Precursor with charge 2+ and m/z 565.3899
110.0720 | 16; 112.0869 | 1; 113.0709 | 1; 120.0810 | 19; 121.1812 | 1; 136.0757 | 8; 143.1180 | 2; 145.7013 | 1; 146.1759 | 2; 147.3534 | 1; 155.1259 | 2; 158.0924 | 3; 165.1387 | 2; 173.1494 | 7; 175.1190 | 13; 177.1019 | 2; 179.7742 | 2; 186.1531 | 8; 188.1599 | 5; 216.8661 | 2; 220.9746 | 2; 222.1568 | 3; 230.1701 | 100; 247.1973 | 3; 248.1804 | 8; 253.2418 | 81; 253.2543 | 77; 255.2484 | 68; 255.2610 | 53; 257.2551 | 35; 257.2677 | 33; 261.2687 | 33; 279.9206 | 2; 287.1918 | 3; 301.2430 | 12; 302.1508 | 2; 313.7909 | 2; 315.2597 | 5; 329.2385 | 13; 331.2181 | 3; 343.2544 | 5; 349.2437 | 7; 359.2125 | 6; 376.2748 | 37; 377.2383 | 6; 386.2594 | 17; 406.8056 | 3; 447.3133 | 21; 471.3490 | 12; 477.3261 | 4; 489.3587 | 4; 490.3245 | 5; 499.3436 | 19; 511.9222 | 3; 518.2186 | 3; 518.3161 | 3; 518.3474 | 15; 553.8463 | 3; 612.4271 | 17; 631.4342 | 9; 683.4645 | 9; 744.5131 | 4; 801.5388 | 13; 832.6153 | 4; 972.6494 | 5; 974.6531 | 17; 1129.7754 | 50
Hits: {"(+229.16)-VGLIAAK(+229.16)": "99%"}
Modified residues: a TMT 6/10/11-plex tag on the N-terminus and a TMT 6/10/11-plex tag on K7; Calculated monoisotopic mass: 1128.7636 Da; Precursor mass error: +1.4 ppm; Explained intensity: 37%; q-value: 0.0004; Observed mass: 1128.765 Da; Residues the ladder does not order: none
Peak labels: intact tag = 230.1701; a1 = 301.2430; b1 = 329.2385; y1 = 376.2748; b2 = 386.2594; y2 = 447.3133; a3 = 471.3490; b3 = 499.3436; y3 = 518.3474; b4 = 612.4271; y4 = 631.4342; b5 = 683.4645; y5 = 744.5131; y6 = 801.5388; precursor = 1129.7754

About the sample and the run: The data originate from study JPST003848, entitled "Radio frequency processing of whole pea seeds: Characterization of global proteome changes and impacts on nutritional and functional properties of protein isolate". In terms of species, the sample is from Lathyrus oleraceus subsp. oleraceus. Recorded for this sample: material: seed protein isolate. The proteins underwent trypsin digestion. The instrument was Q Exactive.